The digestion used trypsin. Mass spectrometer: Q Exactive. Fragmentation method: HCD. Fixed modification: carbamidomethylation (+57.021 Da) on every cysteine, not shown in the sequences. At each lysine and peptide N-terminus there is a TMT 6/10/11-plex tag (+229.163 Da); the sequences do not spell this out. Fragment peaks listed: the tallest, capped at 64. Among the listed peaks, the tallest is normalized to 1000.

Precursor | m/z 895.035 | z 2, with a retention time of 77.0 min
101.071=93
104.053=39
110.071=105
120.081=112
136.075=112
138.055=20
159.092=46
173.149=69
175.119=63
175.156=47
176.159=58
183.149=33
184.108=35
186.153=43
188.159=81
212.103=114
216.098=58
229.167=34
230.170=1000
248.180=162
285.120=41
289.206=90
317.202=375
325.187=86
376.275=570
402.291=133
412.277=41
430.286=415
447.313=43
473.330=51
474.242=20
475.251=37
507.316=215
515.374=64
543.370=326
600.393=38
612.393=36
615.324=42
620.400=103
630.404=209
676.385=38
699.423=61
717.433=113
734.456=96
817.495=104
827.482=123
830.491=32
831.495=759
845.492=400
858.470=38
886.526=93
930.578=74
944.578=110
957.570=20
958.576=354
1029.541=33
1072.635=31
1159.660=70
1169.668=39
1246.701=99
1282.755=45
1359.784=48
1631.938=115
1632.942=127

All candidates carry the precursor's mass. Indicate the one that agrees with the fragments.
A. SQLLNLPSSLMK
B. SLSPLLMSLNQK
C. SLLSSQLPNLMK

C - SLLSSQLPNLMK.

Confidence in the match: 0.99
Assigned peaks: Q immonium (101.071), M immonium (104.053), internal-PN-CO (184.108), internal-PN (212.103), internal-SQ (216.098), tag ion (230.170), a1 (289.206), b1 (317.202), internal-LPN (325.187), y1 (376.275), a2 (402.291), b2-H2O (412.277), b2 (430.286), y2 (507.316), a3 (515.374), b3 (543.370), b4-H2O (612.393), y3 (620.400), b4 (630.404), b5-H2O (699.423), b5 (717.433), a6 (817.495), b6-H2O (827.482), y5 (831.495), b6 (845.492), parent-NH3++ (886.526), a7 (930.578), y6 (944.578), b7 (958.576), y7 (1072.635), y8 (1159.660), b9 (1169.668), y9 (1246.701), b10 (1282.755), y10 (1359.784)